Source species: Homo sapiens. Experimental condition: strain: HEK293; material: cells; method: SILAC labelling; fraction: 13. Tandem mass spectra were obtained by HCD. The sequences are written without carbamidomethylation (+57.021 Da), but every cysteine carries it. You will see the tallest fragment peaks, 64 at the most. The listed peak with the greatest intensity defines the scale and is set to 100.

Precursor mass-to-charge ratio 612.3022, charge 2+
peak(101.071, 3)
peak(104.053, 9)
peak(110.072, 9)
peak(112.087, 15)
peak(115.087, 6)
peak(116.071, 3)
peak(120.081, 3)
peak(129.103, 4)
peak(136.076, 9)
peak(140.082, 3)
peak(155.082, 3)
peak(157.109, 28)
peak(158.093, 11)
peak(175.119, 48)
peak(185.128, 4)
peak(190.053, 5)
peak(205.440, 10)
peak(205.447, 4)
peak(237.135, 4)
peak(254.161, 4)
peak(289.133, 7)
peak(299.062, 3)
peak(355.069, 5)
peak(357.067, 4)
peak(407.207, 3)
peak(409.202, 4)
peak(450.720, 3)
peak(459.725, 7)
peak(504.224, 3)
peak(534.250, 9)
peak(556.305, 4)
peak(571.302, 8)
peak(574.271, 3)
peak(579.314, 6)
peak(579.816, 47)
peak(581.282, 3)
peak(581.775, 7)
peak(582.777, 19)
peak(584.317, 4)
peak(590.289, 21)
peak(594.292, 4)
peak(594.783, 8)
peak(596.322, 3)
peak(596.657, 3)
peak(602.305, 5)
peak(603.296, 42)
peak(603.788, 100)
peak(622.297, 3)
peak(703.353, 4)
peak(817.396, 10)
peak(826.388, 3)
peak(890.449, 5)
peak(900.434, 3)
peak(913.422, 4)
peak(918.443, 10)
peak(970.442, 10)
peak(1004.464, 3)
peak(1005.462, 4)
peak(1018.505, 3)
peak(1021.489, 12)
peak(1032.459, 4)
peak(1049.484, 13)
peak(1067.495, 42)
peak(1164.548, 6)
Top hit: RPGSGFTNTMR (0.99)
Formula: C50H82N18O16S | Monoisotopic mass: 1222.5877 Da | Mass error: +1.8 ppm | Species: Homo sapiens | Stretches of unproven order: G5-F6
What each peak is:
peak(101.071, 3) "?"
peak(104.053, 9) "imm M"
peak(110.072, 9) "?"
peak(112.087, 15) "imm R-NH3"
peak(115.087, 6) "?"
peak(116.071, 3) "?"
peak(120.081, 3) "imm F"
peak(129.103, 4) "?"
peak(136.076, 9) "?"
peak(140.082, 3) "?"
peak(155.082, 3) "int(PG)"
peak(157.109, 28) "y1-H2O"
peak(158.093, 11) "y1-NH3"
peak(175.119, 48) "y1"
peak(185.128, 4) "?"
peak(190.053, 5) "?"
peak(205.440, 10) "?"
peak(205.447, 4) "?"
peak(237.135, 4) "b2-NH3"
peak(254.161, 4) "b2"
peak(289.133, 7) "y2-NH3"
peak(299.062, 3) "?"
peak(355.069, 5) "?"
peak(357.067, 4) "?"
peak(407.207, 3) "y3"
peak(409.202, 4) "b8^2"
peak(450.720, 3) "b9-H2O^2"
peak(459.725, 7) "b9^2"
peak(504.224, 3) "y4-NH3"
peak(534.250, 9) "y10^2"
peak(556.305, 4) "?"
peak(571.302, 8) "?"
peak(574.271, 3) "?"
peak(579.314, 6) "?"
peak(579.816, 47) "?"
peak(581.282, 3) "?"
peak(581.775, 7) "?"
peak(582.777, 19) "?"
peak(584.317, 4) "?"
peak(590.289, 21) "?"
peak(594.292, 4) "?"
peak(594.783, 8) "?"
peak(596.322, 3) "?"
peak(596.657, 3) "?"
peak(602.305, 5) "b6"
peak(603.296, 42) "precursor-H2O^2"
peak(603.788, 100) "precursor-NH3^2"
peak(622.297, 3) "y5"
peak(703.353, 4) "b7"
peak(817.396, 10) "b8"
peak(826.388, 3) "y7"
peak(890.449, 5) "a9"
peak(900.434, 3) "b9-H2O"
peak(913.422, 4) "y8"
peak(918.443, 10) "b9"
peak(970.442, 10) "y9"
peak(1004.464, 3) "?"
peak(1005.462, 4) "?"
peak(1018.505, 3) "?"
peak(1021.489, 12) "a10"
peak(1032.459, 4) "b10-NH3"
peak(1049.484, 13) "b10"
peak(1067.495, 42) "y10"
peak(1164.548, 6) "?"